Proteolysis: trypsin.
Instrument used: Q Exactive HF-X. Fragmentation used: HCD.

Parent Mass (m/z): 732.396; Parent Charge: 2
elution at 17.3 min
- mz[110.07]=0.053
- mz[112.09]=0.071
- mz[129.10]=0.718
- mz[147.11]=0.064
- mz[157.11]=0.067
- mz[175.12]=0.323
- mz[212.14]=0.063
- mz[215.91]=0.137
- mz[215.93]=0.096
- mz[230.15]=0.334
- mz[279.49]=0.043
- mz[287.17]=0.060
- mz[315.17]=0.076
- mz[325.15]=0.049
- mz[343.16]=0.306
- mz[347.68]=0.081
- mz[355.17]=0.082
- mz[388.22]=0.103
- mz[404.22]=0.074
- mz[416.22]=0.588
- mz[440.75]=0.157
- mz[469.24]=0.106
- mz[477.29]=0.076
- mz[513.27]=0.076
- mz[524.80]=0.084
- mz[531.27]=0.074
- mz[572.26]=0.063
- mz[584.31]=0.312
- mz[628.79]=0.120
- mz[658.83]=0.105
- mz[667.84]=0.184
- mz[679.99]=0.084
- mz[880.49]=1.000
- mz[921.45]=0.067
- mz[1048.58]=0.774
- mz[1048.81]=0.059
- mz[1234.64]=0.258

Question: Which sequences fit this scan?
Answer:
  TKGEPAPPPGKAGEK, probability 99%

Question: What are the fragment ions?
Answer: 147.11 is y_1 | 404.22 is y_4 | 880.49 is y_9 | 440.75 is y_9^2+ | 1048.58 is y_11 | 524.80 is y_11^2+ | 1234.64 is y_13 | 230.15 is b_2 | 287.17 is b_3 | 416.22 is b_4 | 513.27 is b_5 | 584.31 is b_6 | 129.10 is y_1-H2O | 315.17 is y_3-H2O | 212.14 is b_2-H2O | 388.22 is a_4 | 355.17 is internal GEPA